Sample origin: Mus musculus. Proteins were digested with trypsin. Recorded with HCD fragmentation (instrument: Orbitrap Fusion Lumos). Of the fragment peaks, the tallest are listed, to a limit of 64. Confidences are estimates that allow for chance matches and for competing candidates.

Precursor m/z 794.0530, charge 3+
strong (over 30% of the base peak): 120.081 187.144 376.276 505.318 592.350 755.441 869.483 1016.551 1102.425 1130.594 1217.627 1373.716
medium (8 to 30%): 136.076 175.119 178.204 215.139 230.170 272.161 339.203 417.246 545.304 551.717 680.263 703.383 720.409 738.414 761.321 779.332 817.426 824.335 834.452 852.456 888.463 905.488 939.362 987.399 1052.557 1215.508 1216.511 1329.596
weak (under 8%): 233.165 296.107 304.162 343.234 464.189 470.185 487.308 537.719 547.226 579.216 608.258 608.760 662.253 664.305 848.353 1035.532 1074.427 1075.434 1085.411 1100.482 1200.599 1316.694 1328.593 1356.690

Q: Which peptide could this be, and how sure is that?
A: DPNDHTVC[+57.0215]YLLFANQSEK[+229.1629]
Reliability: 99%
Other contenders: none

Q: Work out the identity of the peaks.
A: 120.081 [imm(F)]; 136.076 [imm(Y)]; 230.170 [tag ion]; 376.276 [y1]; 464.189 [internal PNDH]; 470.185 [b8++]; 487.308 [y2-H2O]; 505.318 [y2]; 551.717 [b9++]; 579.216 [b5]; 592.350 [y3]; 608.258 [b10++]; 608.760 [b10++ isotope]; 662.253 [b6-H2O]; 664.305 [internal PNDHTV]; 680.263 [b6]; 703.383 [y4-NH3]; 720.409 [y4]; 761.321 [b7-H2O]; 779.332 [b7]; 817.426 [y5-NH3]; 834.452 [y5]; 888.463 [y6-NH3]; 905.488 [y6]; 939.362 [b8]; 1035.532 [y7-NH3]; 1052.557 [y7]; 1074.427 [a9]; 1102.425 [b9]; 1215.508 [b10]; 1216.511 [b10 isotope]; 1328.593 [b11]; 1329.596 [b11 isotope]

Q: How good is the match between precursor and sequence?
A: The m/z calculates to 794.0529, so the error is +0.2 ppm.

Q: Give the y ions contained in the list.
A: y1, y2, y3, y4, y5, y6 and y7.

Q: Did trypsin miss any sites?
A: Zero.

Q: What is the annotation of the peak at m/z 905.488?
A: mz=905.488; ion=y6; description=the last 6 residues (ANQSEK), charge 1+